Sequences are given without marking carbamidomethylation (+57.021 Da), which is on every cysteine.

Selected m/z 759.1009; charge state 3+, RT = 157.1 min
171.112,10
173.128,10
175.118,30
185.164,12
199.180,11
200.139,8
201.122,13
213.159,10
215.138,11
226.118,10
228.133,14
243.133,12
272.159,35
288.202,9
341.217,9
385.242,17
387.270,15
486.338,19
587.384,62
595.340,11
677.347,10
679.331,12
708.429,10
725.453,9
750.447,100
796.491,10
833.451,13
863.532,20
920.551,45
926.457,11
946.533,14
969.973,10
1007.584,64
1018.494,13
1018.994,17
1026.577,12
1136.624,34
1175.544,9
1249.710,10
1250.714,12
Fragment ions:
ion	m/z
y1 +R	175.12
y2 +L	288.20
y3 +V	387.27
y4 +V	486.34
y5 +T	587.38
y6 +Y	750.45
y7 +L	863.53
y8 +G	920.55
y9 +S	1007.58
y10 +E	1136.62
y11 +L	1249.71
b3 +TGI	272.16
b4 +I	385.24
b7 +LNL	725.45
b8 +A	796.49
b10 +TE	1026.58
b6-NH3	595.34
b7-NH3	708.43
int(GI)	171.11
int(TV-CO)	173.13
int(VL-CO)	185.16
int(LN-CO)	200.14
int(TV)	201.12
int(VL)	213.16
int(EL-CO)	215.14
int(LN)	228.13
int(EL)	243.13
int(ILN)	341.22
y11 isotope	1250.71
Ranking:
  TGIILNLATELESGLYTVVLR - 99%
Calculated monoisotopic mass: 2274.2835 Da; Mass error: -1.2 ppm; Explained intensity: 83%; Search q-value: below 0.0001

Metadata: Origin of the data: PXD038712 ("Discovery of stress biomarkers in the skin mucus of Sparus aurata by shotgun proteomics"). The biological material was derived from Sparus aurata. Recorded for this sample: material: skin mucus; treatment: hypoxia. Enzyme used for proteolysis: trypsin. The experiment used Q Exactive as its mass spectrometer.